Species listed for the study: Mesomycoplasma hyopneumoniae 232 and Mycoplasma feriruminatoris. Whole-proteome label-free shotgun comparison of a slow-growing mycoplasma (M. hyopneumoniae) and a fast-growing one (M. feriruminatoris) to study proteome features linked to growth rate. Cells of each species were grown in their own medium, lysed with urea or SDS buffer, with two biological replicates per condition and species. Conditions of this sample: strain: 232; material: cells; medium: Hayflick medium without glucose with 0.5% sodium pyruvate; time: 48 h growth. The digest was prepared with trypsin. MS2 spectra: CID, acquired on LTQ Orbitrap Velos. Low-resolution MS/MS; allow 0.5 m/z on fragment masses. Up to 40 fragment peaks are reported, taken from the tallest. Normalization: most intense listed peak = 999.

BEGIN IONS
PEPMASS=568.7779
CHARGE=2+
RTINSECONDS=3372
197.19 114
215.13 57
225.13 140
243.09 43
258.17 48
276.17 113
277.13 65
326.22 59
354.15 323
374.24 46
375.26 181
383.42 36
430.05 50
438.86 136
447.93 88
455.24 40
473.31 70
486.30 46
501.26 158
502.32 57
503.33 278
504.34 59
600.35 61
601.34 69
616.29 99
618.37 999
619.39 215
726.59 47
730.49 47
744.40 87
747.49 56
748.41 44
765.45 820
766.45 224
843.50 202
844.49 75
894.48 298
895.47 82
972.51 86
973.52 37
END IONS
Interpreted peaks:
276.17	y2 +EK
375.26	y3 +V
503.33	y4 +Q
618.37	y5 +D
765.45	y6 +F
383.42	y6++
894.48	y7 +E
447.93	y7++
243.09	b2 +EL
258.17	y2-H2O
486.30	y4-NH3
600.35	y5-H2O
601.34	y5-NH3
747.49	y6-H2O
374.24	y6-H2O++
438.86	y7-H2O++
225.13	b2-H2O
354.15	b3-H2O
501.26	b4-H2O
616.29	b5-H2O
744.40	b6-H2O
843.50	b7-H2O
972.51	b8-H2O
215.13	a2
502.32	b4-H2O isotope
619.39	y5 isotope
766.45	y6 isotope
895.47	y7 isotope
Suggested sequence: ELEFDQVEK (99%)
Formula: C50H77N11O19
Calculated monoisotopic mass: 1135.5397 Da
Mass error: +1.3 ppm
Share of listed intensity explained: 88%
Backbone bonds with an ion: 6 of 8
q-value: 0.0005
Taxon: Mesomycoplasma hyopneumoniae
Order taken from the database: E1-L2, E8-K9